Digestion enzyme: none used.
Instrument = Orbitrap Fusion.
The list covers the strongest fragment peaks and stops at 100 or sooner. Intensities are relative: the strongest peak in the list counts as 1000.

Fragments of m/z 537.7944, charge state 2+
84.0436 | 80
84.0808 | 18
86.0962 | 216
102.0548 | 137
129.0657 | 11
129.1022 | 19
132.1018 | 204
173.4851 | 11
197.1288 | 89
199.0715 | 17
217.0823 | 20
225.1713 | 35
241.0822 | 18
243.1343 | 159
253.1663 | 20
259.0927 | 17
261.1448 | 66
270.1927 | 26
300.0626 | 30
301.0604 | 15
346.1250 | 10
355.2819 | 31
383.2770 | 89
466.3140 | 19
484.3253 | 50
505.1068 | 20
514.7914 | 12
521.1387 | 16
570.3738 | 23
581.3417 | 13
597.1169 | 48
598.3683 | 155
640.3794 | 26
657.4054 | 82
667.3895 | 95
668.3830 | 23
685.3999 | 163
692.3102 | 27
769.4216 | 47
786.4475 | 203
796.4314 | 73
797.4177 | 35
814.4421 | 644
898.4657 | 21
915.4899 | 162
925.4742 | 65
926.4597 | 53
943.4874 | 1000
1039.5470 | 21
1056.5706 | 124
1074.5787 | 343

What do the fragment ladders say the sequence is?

Precursor record: m/z 537.7944 | charge 2+ | neutral mass 1073.574 Da.

The y ions, taken from the C-terminus, build up from water plus a proton (19.018):
y1 132.1018: +113.0840 = L/I
y2 261.1448: +129.0430 = E
y 692.3102: +431.1654 = an unassigned stretch
Subtract the last y ion from the whole peptide (MH+): 382.27 = an unassigned stretch

Beginning at a proton (1.007), read the b ions from the N-terminus:
b2 270.1927: +269.1854 = a gap consistent with L/I + R
b3 383.2770: +113.0843 = L/I
b4 484.3253: +101.0483 = T
b5 598.3683: +114.0430 = N
b6 685.3999: +87.0316 = S
b7 814.4421: +129.0422 = E
b8 943.4874: +129.0453 = E
Gap between the last b ion and the whole peptide (MH+, less water): 113.08 = L/I

Putting the steps together: <269.1854>LTNSEEL. This is not a full sequence. I and L are not distinguished.

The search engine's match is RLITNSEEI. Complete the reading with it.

269.1854 = RL (calculated 269.185)
The whole peptide comes to 1073.572 Da, against 1073.574 measured.

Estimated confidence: very high, 99%
Explained peaks: 84.0436 (immonium E-H2O); 86.0962 (immonium L/I); 102.0548 (immonium E); 132.1018 (y1); 199.0715 (internal SE-H2O); 217.0823 (internal SE); 241.0822 (internal EE-H2O); 243.1343 (y2-H2O); 253.1663 (b2-NH3); 259.0927 (internal EE); 261.1448 (y2); 270.1927 (b2); 346.1250 (internal SEE); 355.2819 (a3); 383.2770 (b3); 466.3140 (b4-H2O); 484.3253 (b4); 570.3738 (a5); 581.3417 (b5-NH3); 598.3683 (b5); 657.4054 (a6); 667.3895 (b6-H2O); 685.3999 (b6); 692.3102 (y6); 786.4475 (a7); 796.4314 (b7-H2O); 797.4177 (b7-NH3); 814.4421 (b7); 915.4899 (a8); 925.4742 (b8-H2O); 926.4597 (b8-NH3); 943.4874 (b8); 1074.5787 (parent)